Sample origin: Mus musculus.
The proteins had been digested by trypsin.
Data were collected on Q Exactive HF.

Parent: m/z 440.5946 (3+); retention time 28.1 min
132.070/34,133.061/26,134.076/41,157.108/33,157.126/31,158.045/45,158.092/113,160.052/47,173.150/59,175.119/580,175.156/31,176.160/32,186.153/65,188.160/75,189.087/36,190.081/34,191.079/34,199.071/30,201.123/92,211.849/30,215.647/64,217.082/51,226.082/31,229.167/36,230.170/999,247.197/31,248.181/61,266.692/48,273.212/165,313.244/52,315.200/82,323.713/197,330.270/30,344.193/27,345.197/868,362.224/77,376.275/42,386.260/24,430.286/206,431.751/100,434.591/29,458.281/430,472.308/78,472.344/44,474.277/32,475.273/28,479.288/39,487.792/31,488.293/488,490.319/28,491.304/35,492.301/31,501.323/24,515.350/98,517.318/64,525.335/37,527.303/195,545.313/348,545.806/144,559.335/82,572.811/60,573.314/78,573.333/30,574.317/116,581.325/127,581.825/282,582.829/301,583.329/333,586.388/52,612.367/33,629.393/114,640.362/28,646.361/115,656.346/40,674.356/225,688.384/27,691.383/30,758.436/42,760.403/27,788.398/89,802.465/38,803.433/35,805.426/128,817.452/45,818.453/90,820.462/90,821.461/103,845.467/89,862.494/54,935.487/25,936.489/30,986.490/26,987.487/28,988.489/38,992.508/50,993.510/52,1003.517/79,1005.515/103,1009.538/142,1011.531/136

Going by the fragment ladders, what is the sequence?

Precursor m/z 440.5946, charge 3+, neutral mass 1318.762 Da.

b series, read from the N-terminus, beginning at a proton (1.007):
b1 345.197: +344.190 = D with the terminal +229.16
b2 458.281: +113.084 = L/I
b3 545.313: +87.032 = S
b4 674.356: +129.043 = E
b5 788.398: +114.042 = N
From: last b ion; to: whole peptide (MH+ - H2O); difference: 513.36 = a gap (could be K(+229.16) + R, in either order)

The steps fix [TMT6plex]-DLSEN[gap 513.36], where a mass stands for residues that they leave open. Each L may be isoleucine.

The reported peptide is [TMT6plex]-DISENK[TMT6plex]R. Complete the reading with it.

K[TMT6plex]R accounts for the 513.36 gap (calc. 513.359).
Calculated mass 1318.761 Da; observed 1318.762 Da.

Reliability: firm
Peak labels:
230.17 intact tag
345.20 b1
175.12 y1
488.29 y6^2+
458.28 b2
545.31 b3
674.36 b4
430.29 a2
323.71 y3^2+
527.30 b3-18
646.36 a4
629.39 y3-17
158.09 y1-17
431.75 y5^2+
515.35 y2-17
201.12 internal IS
788.40 b5
845.47 y5-17
315.20 y3-17^2+
472.31 internal NK[TMT6plex]
517.32 a3
862.49 y5
217.08 internal SE
266.69 y2^2+
758.44 y4-17
656.35 b4-18
479.29 y6-18^2+
189.09 internal SE-28
157.11 y1-18
573.33 b6^2+
199.07 internal SE-18
434.59 parent-18^3+
760.40 a5
688.38 internal SENK[TMT6plex]